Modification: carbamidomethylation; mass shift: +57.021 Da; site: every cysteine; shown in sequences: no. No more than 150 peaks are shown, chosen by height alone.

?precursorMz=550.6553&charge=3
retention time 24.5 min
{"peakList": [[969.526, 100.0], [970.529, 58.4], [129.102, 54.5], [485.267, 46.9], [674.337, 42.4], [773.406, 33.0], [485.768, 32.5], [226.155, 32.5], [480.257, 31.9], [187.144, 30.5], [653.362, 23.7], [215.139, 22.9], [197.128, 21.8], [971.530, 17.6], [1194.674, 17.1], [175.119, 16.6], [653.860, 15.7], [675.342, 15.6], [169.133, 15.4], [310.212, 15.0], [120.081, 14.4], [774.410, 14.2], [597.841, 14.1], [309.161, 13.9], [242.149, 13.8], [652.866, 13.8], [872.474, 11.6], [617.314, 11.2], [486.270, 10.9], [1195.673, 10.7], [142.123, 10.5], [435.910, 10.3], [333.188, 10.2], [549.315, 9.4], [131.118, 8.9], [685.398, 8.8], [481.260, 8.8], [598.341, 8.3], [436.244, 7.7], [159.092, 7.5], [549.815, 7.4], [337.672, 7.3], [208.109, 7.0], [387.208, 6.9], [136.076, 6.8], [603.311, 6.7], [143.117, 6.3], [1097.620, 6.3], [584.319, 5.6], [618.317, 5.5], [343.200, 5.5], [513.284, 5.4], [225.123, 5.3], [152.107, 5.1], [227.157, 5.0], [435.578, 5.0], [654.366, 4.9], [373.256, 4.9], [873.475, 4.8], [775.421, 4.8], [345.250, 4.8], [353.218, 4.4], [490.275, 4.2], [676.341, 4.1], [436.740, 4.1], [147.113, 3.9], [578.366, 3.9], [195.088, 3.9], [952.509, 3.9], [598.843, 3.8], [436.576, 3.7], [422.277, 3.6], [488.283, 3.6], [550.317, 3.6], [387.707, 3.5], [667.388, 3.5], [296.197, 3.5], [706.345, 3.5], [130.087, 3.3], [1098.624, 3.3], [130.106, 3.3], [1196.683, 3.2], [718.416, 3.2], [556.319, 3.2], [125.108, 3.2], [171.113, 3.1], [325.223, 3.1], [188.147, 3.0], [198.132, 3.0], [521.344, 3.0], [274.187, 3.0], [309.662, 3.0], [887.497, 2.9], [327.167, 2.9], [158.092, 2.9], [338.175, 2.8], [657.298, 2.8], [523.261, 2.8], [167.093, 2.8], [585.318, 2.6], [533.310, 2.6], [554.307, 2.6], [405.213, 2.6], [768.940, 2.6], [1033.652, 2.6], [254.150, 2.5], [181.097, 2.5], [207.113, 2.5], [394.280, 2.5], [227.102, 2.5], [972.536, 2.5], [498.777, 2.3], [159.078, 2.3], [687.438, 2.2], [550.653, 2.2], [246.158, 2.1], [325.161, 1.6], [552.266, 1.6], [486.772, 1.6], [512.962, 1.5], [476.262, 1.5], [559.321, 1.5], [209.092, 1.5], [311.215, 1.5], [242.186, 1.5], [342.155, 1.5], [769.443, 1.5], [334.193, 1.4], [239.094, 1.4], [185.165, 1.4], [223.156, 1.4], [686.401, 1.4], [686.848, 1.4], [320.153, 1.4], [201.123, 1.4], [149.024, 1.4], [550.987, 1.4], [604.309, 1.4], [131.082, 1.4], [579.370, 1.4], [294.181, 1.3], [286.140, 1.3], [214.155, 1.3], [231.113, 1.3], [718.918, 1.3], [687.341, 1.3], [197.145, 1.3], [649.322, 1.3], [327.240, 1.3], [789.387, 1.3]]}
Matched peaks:
  120.08 immonium F
  131.08 internal SA-CO
  158.09 y(1)-NH3+
  159.08 internal SA
  167.09 internal GH-CO
  175.12 y(1)+
  187.14 a(2)+
  188.15 a(2)+ 13C
  195.09 internal GH
  197.13 b(2)-H2O+
  198.13 b(2)-H2O+ 13C
  214.16 internal LQ-CO
  215.14 b(2)+
  226.16 internal PK
  227.16 internal PK 13C
  242.15 internal LQ
  246.16 y(2)+
  296.20 internal PVV
  309.16 y(5)++
  309.66 y(5)++ 13C
  310.21 b(3)-H2O+
  311.22 b(3)-H2O+ 13C
  325.22 internal KPV
  333.19 y(3)+
  334.19 y(3)+ 13C
  337.67 y(6)++
  338.18 y(6)++ 13C
  342.16 internal GHF
  343.20 internal TLQ
  353.22 internal PVVG
  387.21 y(7)++
  387.71 y(7)++ 13C
  422.28 internal PKPV
  436.74 y(8)++
  476.26 y(9)-H2O++
  480.26 y(4)+
  481.26 y(4)+ 13C
  485.27 y(9)++
  485.77 y(9)++ 13C
  486.27 y(9)++ 13C2
  486.77 y(9)++ 13C3
  490.28 internal PVVGH
  512.96 y(14)+++
  521.34 internal PKPVV
  550.65 p+++
  550.99 p+++ 13C
  578.37 internal PKPVVG
  579.37 internal PKPVVG 13C
  597.84 y(11)++
  598.34 y(11)++ 13C
  598.84 y(11)++ 13C2
  617.31 y(5)+
  618.32 y(5)+ 13C
  652.87 y(12)-H2O++
  653.36 y(12)-NH3++
  653.86 y(12)-NH3++ 13C
  654.37 y(12)-NH3++ 13C2
  674.34 y(6)+
  675.34 y(6)+ 13C
  676.34 y(6)+ 13C2
  718.42 y(13)++
  718.92 y(13)++ 13C
  768.94 y(14)++
  769.44 y(14)++ 13C
  773.41 y(7)+
  774.41 y(7)+ 13C
  872.47 y(8)+
  873.48 y(8)+ 13C
  952.51 y(9)-NH3+
  969.53 y(9)+
  970.53 y(9)+ 13C
  971.53 y(9)+ 13C2
  972.54 y(9)+ 13C3
  1097.62 y(10)+
  1098.62 y(10)+ 13C
  1194.67 y(11)+
  1195.67 y(11)+ 13C
  1196.68 y(11)+ 13C2
Top hit: LTLQPKPVVGHFSAR - very strong, 99%
Modifications: none; Calculated mass: 1648.9413 Da; Precursor error: +1.7 ppm; Share of listed intensity explained: 73%; Cleavages seen: 13 of 14; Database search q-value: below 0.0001; From protein: Kinesin-like protein KIF18B (KIF18B, Q86Y91); Position in protein: 483-497; Precursor neutral mass: 1648.944 Da

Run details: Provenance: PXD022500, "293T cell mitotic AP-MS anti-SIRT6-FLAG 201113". Organism(s): Homo sapiens. Sample conditions: strain: HEK293T; material: cells; treatment: paclitaxel (mitotic arrest); time: mitosis; medium: DMEM with 10% fetal bovine serum; extract: anti-FLAG immunoprecipitation, in-gel digest. Digestion of the proteins employed trypsin. The instrument was Q Exactive HF, and the fragmentation method was HCD.